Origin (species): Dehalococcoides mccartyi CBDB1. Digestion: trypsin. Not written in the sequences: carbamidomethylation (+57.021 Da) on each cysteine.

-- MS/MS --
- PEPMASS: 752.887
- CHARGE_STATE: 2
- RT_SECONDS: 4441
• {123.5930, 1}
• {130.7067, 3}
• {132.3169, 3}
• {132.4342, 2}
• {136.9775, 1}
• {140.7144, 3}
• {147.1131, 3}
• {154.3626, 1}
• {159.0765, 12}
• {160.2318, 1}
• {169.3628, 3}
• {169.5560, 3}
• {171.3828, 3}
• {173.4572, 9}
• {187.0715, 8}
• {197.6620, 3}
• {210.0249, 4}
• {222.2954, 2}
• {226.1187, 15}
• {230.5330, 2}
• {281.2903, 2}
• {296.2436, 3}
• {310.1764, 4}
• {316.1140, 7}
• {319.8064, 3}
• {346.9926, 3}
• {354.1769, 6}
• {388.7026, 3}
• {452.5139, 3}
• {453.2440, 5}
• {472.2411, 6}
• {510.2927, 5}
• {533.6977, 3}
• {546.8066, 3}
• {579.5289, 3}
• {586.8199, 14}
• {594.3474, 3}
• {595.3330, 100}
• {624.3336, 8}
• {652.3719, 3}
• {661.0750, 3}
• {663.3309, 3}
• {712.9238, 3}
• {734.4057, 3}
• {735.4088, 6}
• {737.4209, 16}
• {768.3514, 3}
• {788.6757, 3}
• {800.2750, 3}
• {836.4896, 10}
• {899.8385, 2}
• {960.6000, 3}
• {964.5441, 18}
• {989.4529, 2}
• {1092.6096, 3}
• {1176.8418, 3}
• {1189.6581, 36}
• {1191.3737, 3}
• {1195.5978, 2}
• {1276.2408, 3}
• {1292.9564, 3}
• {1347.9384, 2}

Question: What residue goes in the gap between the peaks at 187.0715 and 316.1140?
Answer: Gap of 129.0425 observed, consistent with residue mass 129.0426 for glutamate (E).

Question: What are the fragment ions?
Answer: 147.11 (y1) | 159.08 (a2) | 187.07 (b2) | 226.12 (internal PQ) | 310.18 (y2) | 316.11 (b3) | 354.18 (internal PQQ) | 453.24 (internal PQQV) | 510.29 (y4) | 546.81 (y9++) | 586.82 (y10-NH3++) | 595.33 (y10++) | 624.33 (y5) | 737.42 (y6) | 768.35 (b7) | 836.49 (y7) | 964.54 (y8) | 1092.61 (y9) | 1189.66 (y10) | 1195.60 (b11)

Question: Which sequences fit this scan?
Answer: DAEPQQVLNSLYK 99%

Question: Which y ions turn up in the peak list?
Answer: y1, y2, y4, y5, y6, y7, y8, y9 and y10.